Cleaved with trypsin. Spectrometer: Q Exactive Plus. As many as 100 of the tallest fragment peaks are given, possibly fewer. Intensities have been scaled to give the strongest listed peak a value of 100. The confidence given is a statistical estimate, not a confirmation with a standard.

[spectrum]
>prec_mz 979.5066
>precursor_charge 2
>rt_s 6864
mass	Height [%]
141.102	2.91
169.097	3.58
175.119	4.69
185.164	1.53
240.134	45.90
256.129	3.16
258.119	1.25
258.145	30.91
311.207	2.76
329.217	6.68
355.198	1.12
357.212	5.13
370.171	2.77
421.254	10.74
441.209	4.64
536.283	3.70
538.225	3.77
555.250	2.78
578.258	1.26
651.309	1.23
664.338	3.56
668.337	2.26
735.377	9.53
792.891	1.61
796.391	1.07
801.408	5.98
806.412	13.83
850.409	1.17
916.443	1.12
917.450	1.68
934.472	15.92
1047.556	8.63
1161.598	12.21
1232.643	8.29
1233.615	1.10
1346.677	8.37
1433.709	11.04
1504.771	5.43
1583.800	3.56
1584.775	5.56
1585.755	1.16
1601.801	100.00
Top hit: GSLVPASNANLQAAQDFVR
Probability: 0.99
Calculated mass: 1957.0017 Da | Precursor error: -1.6 ppm | Order taken from the database: G1-L3, P5-A6, F17-V18
Peak identities: int PA-CO = 141.102, int PA = 169.097, y1+ = 175.119, b3-H2O+ = 240.134, int PAS = 256.129, b3+ = 258.145, a4+ = 329.217, int VPAS = 355.198, b4+ = 357.212, int PASN = 370.171, y3+ = 421.254, int PASNA = 441.209, y4+ = 536.283, int PASNAN = 555.250, y5+ = 664.338, y6+ = 735.377, y15-NH3++ = 792.891, y15++ = 801.408, y7+ = 806.412, y8-NH3+ = 917.450, y8+ = 934.472, y9+ = 1047.556, y10+ = 1161.598, y11+ = 1232.643, y12+ = 1346.677, y13+ = 1433.709, y15-H2O+ = 1583.800, y15-NH3+ = 1584.775, y15+ = 1601.801